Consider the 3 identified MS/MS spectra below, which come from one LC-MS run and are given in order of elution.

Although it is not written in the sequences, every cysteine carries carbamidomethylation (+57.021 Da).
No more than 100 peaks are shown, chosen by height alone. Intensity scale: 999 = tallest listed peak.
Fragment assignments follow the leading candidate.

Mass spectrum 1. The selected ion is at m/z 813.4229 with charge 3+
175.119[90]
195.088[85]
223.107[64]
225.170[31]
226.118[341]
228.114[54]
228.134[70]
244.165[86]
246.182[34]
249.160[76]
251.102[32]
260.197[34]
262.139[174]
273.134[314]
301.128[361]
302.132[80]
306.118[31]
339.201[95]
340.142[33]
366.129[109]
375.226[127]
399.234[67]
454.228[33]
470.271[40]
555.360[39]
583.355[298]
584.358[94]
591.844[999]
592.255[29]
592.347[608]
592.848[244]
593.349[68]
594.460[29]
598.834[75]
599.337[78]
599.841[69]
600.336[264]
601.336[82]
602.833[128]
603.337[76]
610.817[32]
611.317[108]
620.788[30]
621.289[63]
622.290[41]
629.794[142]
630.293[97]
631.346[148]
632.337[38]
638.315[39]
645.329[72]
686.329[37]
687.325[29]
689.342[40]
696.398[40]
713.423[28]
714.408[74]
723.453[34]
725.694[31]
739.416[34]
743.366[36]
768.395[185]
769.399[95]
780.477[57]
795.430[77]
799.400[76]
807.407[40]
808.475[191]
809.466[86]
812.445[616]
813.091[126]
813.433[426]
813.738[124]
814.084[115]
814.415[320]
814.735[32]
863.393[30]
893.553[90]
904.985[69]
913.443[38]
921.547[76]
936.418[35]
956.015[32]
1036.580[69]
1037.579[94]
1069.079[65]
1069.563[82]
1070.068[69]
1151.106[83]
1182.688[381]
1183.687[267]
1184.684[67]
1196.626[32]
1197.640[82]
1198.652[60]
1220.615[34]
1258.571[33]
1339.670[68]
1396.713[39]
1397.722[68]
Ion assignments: y2 246.182 | a2 273.134 | b2 301.128 | b2 isotope 302.132 | b3-H2O 340.142 | y5 632.337 | b7 686.329 | y6 689.342 | b8 799.400 | precursor-H2O+++ 807.407 | b9 913.443 | y18++ 956.015 | y21++ 1069.563 | y21++ isotope 1070.068 | y22++ 1151.106 | y11 1197.640 | y11 isotope 1198.652 | b14-NH3 1396.713 | y13 1397.722
Best candidate: HYGGLTGLNKAETAAKHGEEQVK
Match probability: 99%
Matched intensity: 14% | Bond coverage: 11 of 22 | From protein: Phosphoglycerate mutase 2 (PGAM2, P15259)

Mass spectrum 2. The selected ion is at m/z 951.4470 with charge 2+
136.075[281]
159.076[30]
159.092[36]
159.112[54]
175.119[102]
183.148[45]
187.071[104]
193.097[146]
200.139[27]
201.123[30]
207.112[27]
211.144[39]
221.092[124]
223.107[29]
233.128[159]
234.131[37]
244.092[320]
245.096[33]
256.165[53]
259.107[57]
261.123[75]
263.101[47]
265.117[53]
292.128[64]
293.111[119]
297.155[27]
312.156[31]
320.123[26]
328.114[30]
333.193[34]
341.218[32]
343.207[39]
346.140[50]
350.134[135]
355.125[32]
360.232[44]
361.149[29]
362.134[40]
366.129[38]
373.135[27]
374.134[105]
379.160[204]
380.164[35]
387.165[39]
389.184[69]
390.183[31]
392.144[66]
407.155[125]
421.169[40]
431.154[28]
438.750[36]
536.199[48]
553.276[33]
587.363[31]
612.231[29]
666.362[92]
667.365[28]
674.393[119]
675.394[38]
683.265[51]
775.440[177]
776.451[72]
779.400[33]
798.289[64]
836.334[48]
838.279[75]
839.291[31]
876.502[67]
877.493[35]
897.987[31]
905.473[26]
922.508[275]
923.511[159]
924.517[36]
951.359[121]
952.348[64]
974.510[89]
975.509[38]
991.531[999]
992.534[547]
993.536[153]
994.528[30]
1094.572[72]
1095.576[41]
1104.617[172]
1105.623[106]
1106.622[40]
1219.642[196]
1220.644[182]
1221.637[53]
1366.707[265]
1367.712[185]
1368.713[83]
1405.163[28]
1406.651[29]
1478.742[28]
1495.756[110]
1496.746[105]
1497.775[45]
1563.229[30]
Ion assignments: imm. Y 136.075 | a2 159.076 | y1 175.119 | b2 187.071 | int GY-CO 193.097 | int GY 221.092 | b3 244.092 | b3 isotope 245.096 | int FD 263.101 | int YE-CO 265.117 | int AGY 292.128 | int YE 293.111 | int GYE 350.134 | int EFD-H2O 374.134 | a4 379.160 | a4 isotope 380.164 | int EFD 392.144 | b4 407.155 | int AGYE 421.169 | b5 536.199 | b6 683.265 | b7 798.289 | y8-NH3 974.510 | y8-NH3 isotope 975.509 | y8 991.531 | y8 isotope 992.534 | y8 2nd isotope 993.536 | y9 1104.617 | y9 isotope 1105.623 | y9 2nd isotope 1106.622 | y10 1219.642 | y10 isotope 1220.644 | y10 2nd isotope 1221.637 | y11 1366.707 | y11 isotope 1367.712 | y11 2nd isotope 1368.713 | y12 1495.756
Best candidate: DAGYEFDICLTSVQKR
Match probability: 99%
Matched intensity: 62% | Bond coverage: 8 of 15 | From protein: Probable phosphoglycerate mutase 4 (PGAM4, Q8N0Y7)

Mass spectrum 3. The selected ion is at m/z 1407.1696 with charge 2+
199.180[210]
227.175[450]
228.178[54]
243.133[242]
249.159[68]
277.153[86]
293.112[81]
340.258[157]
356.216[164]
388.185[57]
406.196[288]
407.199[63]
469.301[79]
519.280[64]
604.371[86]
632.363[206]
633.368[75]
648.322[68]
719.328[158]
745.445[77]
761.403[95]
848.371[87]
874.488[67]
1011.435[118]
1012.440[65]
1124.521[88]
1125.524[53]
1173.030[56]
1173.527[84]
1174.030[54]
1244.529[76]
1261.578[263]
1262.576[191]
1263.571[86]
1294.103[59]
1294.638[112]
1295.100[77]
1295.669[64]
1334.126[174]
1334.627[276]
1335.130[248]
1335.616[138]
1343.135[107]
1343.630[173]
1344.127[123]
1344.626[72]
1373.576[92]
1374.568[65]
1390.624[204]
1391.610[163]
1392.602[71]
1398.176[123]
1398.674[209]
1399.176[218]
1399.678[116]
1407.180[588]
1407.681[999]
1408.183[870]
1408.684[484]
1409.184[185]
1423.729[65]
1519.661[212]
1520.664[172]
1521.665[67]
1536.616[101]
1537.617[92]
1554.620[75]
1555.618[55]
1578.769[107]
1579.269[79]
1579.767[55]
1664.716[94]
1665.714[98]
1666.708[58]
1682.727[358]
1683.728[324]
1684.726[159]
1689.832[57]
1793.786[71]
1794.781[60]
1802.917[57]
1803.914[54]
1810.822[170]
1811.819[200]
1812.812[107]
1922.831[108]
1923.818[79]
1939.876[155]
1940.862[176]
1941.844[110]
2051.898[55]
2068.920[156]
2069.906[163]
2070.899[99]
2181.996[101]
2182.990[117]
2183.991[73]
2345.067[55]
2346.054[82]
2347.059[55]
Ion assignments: a2 199.180 | b2 227.175 | b2 isotope 228.178 | int LE 243.133 | int YL-CO 249.159 | int YL 277.153 | int EY 293.112 | b3 340.258 | int LLE 356.216 | int LEY-H2O 388.185 | int LEY 406.196 | int LEY isotope 407.199 | b4 469.301 | int LLEY 519.280 | a5 604.371 | b5 632.363 | b5 isotope 633.368 | y6 719.328 | b6 745.445 | y7 848.371 | b7 874.488 | y8 1011.435 | y8 isotope 1012.440 | y9 1124.521 | y9 isotope 1125.524 | y18++ 1173.030 | y18++ isotope 1173.527 | y18++ 2nd isotope 1174.030 | y10 1261.578 | y10 isotope 1262.576 | y10 2nd isotope 1263.571 | y20++ 1294.103 | b21++ 1334.126 | b21++ isotope 1334.627 | b21++ 2nd isotope 1335.130 | y11 1390.624 | precursor-H2O++ 1398.176 | precursor-H2O++ isotope 1398.674 | precursor-H2O++ 2nd isotope 1399.176 | precursor-H2O++ 3rd isotope 1399.678 | precursor++ 1407.180 | precursor++ isotope 1407.681 | precursor++ 2nd isotope 1408.183 | precursor++ 3rd isotope 1408.684 | b11 1423.729 | y12 1519.661 | y12 isotope 1520.664 | y12 2nd isotope 1521.665 | y13-H2O 1664.716 | y13-H2O isotope 1665.714 | y13-H2O 2nd isotope 1666.708 | y13 1682.727 | y13 isotope 1683.728 | y13 2nd isotope 1684.726 | b13 1689.832 | y14-NH3 1793.786 | y14-NH3 isotope 1794.781 | b14 1802.917 | b14 isotope 1803.914 | y14 1810.822 | y14 isotope 1811.819 | y14 2nd isotope 1812.812 | y15-NH3 1922.831 | y15 1939.876 | y16-NH3 2051.898 | y16 2068.920 | y16 isotope 2069.906 | y16 2nd isotope 2070.899 | y17 2181.996 | y17 isotope 2182.990 | y17 2nd isotope 2183.991 | y18 2345.067 | y18 isotope 2346.054 | y18 2nd isotope 2347.059
Best candidate: LLLEYLEEKYEEHLYERDEGDK
Match probability: 99%
Matched intensity: 82% | Bond coverage: 16 of 21 | From protein: Glutathione S-transferase class-mu 26 kDa isozyme (P08515)

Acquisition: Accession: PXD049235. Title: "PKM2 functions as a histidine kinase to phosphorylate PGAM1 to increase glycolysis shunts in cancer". The specimen is from Homo sapiens. The study asks how PGAM1 activity is upregulated in tumour cells and shows that PKM2 acts as a histidine kinase that phosphorylates PGAM1 at H11, which requires prior Src-mediated Y119 phosphorylation. Sample conditions: strain: A549; material: cells; extract: PGAM1 immunoprecipitate, in-gel digest. The protein sample was treated with trypsin for digestion. The instrument in this experiment was Q Exactive HF; ions were fragmented by HCD.